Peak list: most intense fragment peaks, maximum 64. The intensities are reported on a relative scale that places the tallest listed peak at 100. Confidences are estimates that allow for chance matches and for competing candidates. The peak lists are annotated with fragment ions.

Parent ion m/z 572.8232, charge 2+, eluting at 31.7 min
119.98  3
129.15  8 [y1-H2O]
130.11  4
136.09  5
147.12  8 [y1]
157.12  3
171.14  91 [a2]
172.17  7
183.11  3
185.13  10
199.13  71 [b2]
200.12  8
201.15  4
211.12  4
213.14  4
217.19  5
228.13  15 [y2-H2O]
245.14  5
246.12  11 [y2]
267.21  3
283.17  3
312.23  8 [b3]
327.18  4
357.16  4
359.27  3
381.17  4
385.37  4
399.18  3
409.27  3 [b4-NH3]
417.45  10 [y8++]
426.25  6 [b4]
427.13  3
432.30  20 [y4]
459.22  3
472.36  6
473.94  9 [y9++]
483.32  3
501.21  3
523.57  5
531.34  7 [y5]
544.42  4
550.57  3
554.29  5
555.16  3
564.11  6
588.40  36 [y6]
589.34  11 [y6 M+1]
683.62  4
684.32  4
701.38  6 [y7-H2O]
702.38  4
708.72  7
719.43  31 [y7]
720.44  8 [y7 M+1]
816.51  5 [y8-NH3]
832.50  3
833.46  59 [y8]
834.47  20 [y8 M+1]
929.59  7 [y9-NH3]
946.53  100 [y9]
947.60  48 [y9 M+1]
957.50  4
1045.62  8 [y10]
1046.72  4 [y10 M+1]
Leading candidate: VVLNMGVGEVK
How sure: 99%
Alternatives: -
Molecular formula: C50H89N13O15S | Theoretical neutral mass: 1143.6322 Da | Precursor mass error: -0.3 ppm | Neutral mass: 1143.632 Da | Order not shown by the fragments: G8-E9

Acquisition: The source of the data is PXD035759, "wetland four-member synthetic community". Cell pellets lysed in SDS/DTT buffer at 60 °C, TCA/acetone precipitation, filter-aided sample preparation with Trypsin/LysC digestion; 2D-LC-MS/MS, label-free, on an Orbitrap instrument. Sample details: organism: Ruminiclostridium cellulolyticum + Desulfovibrio vulgaris + Methanospirillum hungatei + Methanosaeta concilii; strain: H10 + Hildenborough + JF-1 + GP6; material: cells (quad-culture cell pellet); medium: modified VM medium with 10 g/L cellulose. Cleavage enzyme: trypsin. Run on LTQ Orbitrap Elite, fragmented with HCD. Low-resolution MS/MS; allow 0.5 m/z on fragment masses.